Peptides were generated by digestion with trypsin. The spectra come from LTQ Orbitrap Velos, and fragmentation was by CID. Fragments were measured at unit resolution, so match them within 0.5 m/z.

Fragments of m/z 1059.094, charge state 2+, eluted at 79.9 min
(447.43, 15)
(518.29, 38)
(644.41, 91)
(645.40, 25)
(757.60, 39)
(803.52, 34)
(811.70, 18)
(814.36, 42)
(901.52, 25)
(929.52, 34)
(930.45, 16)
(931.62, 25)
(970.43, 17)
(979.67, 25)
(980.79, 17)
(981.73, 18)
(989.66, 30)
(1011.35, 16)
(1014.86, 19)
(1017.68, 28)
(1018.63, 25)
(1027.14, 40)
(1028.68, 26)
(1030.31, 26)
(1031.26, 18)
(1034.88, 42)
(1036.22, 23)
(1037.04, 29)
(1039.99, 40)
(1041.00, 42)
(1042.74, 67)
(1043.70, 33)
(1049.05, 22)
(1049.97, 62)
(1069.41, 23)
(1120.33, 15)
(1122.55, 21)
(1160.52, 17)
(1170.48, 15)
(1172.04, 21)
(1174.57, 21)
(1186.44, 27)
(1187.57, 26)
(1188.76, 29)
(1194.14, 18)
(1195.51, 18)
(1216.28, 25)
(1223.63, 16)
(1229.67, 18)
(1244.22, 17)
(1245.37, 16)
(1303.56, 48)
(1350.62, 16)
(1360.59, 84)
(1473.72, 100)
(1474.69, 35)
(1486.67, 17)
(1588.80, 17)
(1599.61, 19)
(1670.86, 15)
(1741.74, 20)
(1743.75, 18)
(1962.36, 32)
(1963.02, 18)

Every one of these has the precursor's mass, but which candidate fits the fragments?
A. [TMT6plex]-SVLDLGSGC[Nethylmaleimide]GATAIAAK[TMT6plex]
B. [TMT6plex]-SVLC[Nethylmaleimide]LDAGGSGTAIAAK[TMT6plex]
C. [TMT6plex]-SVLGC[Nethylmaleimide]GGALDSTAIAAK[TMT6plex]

A, i.e. [TMT6plex]-SVLDLGSGC[Nethylmaleimide]GATAIAAK[TMT6plex].

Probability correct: 99%
Marked peaks: 447.43 y2, 518.29 y3, 644.41 b4, 645.40 b4+i, 757.60 b5, 803.52 y6, 814.36 b6, 901.52 b7, 931.62 y8, 1049.97 precursor-H2O^2, 1186.44 b9, 1303.56 y11, 1360.59 y12, 1473.72 y13, 1474.69 y13+i, 1486.67 b13, 1588.80 y14, 1599.61 b14, 1670.86 b15, 1741.74 b16